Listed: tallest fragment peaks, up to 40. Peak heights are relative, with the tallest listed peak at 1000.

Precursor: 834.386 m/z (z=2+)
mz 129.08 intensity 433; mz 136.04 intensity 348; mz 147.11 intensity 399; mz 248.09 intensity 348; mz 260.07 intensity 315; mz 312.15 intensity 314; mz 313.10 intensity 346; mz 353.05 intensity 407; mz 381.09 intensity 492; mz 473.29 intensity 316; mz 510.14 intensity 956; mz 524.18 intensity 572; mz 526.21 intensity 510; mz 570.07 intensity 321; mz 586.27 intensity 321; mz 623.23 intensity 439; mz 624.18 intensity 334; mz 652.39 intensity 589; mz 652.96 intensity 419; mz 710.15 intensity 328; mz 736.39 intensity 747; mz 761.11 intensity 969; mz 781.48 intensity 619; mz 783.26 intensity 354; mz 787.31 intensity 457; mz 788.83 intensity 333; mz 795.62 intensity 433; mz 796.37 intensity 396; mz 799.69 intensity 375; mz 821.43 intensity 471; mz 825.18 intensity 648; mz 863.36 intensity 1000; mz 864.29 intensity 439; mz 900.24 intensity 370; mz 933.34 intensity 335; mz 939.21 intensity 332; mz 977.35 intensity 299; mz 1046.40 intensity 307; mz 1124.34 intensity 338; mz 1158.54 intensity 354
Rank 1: QSNVDFNPNQFETK
Certainty: confident
Formula: C72H106N20O26 | Calculated monoisotopic mass: 1666.7587 Da | Share of listed intensity explained: 37% | Bonds covered: 7 of 13 | Source protein: prolyl oligopeptidase (Tery_3157, Q10ZN9) | Species: Trichodesmium erythraeum | Measured neutral mass: 1666.757 Da | Order taken from the database: Q1-D5, P8-N9, F11-E12
Labelled peaks:
y_1-H2O+ 129.08
y_1+ 147.11
y_2+ 248.09
b_3-H2O+ 312.15
b_3-NH3+ 313.10
y_4+ 524.18
b_5-H2O+ 526.21
y_5+ 652.39
b_7-H2O+ 787.31
precursor-H2O++ 825.18
y_7+ 863.36
y_7+ M+1 864.29
y_8+ 977.35
y_9+ 1124.34

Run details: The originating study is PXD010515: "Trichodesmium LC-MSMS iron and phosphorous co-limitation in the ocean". Sample species: Trichodesmium erythraeum IMS101. Recorded for this sample: strain: IMS101. Proteolysis: trypsin. The instrument in this experiment was Orbitrap Fusion. Expect fragment mass errors of up to 0.5 m/z.